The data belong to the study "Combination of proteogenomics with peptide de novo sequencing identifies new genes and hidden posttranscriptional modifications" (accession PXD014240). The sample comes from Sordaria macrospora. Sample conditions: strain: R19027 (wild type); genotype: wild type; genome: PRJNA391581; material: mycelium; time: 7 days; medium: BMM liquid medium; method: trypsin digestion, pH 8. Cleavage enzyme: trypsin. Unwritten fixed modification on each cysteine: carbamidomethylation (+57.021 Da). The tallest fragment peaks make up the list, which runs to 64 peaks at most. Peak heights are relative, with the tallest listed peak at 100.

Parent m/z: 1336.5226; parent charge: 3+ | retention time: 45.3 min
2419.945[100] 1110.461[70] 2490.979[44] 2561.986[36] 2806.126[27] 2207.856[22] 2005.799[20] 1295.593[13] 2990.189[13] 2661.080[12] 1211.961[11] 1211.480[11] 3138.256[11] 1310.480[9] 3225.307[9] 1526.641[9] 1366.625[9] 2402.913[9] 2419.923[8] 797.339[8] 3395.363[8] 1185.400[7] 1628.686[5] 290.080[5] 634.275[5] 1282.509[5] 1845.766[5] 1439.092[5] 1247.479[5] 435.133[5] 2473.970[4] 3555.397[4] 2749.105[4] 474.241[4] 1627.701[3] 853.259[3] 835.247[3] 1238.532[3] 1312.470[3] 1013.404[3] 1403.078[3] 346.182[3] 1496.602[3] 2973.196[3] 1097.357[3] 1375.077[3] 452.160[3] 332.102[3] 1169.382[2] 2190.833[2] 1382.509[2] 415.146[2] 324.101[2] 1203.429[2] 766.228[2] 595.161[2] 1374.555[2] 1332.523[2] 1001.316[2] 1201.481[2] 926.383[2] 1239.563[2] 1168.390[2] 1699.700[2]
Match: ECYCGNSFNAGSVAAPDSDCSMTCAGKPSEYCGAGNR
Confidence: 99%
Theoretical neutral mass: 4006.5379 Da
Error: +2.0 ppm
Explained intensity: 76%
Bond coverage: 24 of 36
From protein: WSC domain-containing protein (SMACR_04850, A0A8S8ZXU5)
Species: Sordaria macrospora
Stretches of unproven order: E1-C2, G5-F8, N9-A10, P16-D17, S18-D19, S21-M22, G26-K27, G33-A34, G35-R37
Fragment assignments: 346.182 -> y3, 474.241 -> y5, 634.275 -> y6, 797.339 -> y7, 926.383 -> y8, 1013.404 -> y9, 1110.461 -> y10, 1295.593 -> y12, 1366.625 -> y13, 1526.641 -> y14, 1627.701 -> y15, 1845.766 -> y17, 2005.799 -> y18, 2207.856 -> y20, 2419.945 -> y22, 2490.979 -> y23, 2561.986 -> y24, 2661.080 -> y25, 1374.555 -> y26 2+, 1403.078 -> y27 2+, 2990.189 -> y29, 3395.363 -> y33, 3555.397 -> y34, 290.080 -> b2, 1203.429 -> b10, 2190.833 -> y20-NH3, 2402.913 -> y22-NH3, 1201.481 -> y22-H2O 2+, 2473.970 -> y23-NH3, 2973.196 -> y29-NH3, 435.133 -> b3-H2O, 595.161 -> b4-H2O, 766.228 -> b6-H2O, 853.259 -> b7-H2O, 1001.316 -> b8-NH3, 1185.400 -> b10-H2O, 324.101 -> int. CY, 332.102 -> int. CGN, 415.146 -> int. PDSD, 452.160 -> int. YCGA